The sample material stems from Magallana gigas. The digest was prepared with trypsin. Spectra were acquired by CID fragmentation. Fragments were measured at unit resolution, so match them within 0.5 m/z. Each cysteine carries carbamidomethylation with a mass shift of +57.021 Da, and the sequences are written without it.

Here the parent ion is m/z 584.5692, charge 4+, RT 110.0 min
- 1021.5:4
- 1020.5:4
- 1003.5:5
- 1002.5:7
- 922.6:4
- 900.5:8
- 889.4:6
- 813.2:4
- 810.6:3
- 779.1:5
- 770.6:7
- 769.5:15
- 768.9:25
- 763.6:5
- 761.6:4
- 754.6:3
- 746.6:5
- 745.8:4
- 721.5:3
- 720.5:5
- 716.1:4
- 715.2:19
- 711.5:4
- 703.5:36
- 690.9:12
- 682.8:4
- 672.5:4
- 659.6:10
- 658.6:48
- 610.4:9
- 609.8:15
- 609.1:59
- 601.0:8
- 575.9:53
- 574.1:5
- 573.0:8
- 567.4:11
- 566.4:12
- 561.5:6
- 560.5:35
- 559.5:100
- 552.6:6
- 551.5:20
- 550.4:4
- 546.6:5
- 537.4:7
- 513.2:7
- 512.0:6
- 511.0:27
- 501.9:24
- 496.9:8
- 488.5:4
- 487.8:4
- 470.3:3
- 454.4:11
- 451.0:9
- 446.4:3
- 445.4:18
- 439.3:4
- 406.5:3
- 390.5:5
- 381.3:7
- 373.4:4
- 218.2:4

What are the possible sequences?
EHLHFDQLVVPPLVLQHDAK - very high, 99%

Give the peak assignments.
ion	m/z
y2	218.2
b7++	454.4
y4	470.3
b8-H2O++ or y9-H2O++	501.9
b8++ or y9++	511.0
y10++	559.5
y11++	609.1
y12++ or b11++	658.6
y6	711.5
y13++	715.2
b13++	763.6
y7	810.6
b14++	813.2
b7-H2O	889.4

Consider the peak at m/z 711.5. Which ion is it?
The peak at m/z 711.5 belongs to y6, i.e. the last 6 residues (LQHDAK), charge 1+.

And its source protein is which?
Rho GTPase-activating protein 1 (A0A8W8J414), residues 257 to 276 (other genes whose proteins hold it: 3).

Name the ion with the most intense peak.
m/z: 559.5 | Ion: y10++ | Description: the last 10 residues (PPLVLQHDAK), charge 2+

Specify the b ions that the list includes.
b7, b13 and b14.